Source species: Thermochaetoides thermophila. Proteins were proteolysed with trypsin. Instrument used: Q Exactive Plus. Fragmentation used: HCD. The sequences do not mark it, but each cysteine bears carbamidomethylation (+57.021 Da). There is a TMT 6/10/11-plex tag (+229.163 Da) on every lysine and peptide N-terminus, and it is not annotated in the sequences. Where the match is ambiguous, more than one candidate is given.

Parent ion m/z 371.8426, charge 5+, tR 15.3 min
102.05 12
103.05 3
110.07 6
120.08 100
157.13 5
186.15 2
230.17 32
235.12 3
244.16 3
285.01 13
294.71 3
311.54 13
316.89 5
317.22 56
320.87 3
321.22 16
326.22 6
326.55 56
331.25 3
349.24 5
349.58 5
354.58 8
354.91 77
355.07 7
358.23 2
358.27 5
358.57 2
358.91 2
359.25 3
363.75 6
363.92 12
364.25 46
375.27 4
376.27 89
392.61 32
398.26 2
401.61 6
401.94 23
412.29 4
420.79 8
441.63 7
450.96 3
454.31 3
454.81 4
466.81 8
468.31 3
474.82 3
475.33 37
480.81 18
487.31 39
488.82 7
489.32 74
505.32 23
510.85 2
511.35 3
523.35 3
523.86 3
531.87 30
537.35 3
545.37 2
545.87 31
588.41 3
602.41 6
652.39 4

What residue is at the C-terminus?
K (lysine).

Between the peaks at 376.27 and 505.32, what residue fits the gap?
A residue mass of 129.04, that of glutamate (E), matches the observed gap of 129.05.

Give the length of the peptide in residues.
Residue count: 9.

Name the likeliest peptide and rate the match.
RKPHLIFEK
Posterior probability: 0.98

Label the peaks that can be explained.
imm(E) at 102.05, imm(H) at 110.07, imm(F) at 120.08, cleaved tag at 230.17, int. PH at 235.12, y2-H2O++ at 244.16, b4+++ at 326.55, y1-NH3 at 359.25, b2-NH3++ at 363.75, b5+++ at 364.25, y1 at 376.27, b6+++ at 401.94, b3-NH3++ at 412.29, b3++ at 420.79, b7+++ at 450.96, b4-NH3++ at 480.81, y2-H2O at 487.31, b4++ at 489.32, y2 at 505.32, b5-NH3++ at 537.35, b5++ at 545.87, b6++ at 602.41, y3 at 652.39

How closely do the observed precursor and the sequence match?
Computed m/z 371.8435, giving -2.5 ppm error.

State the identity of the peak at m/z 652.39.
The ion at m/z 652.39 is y3, corresponding to the last 3 residues (FEK), charge 1+.

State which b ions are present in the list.
b3, b4, b5, b6 and b7.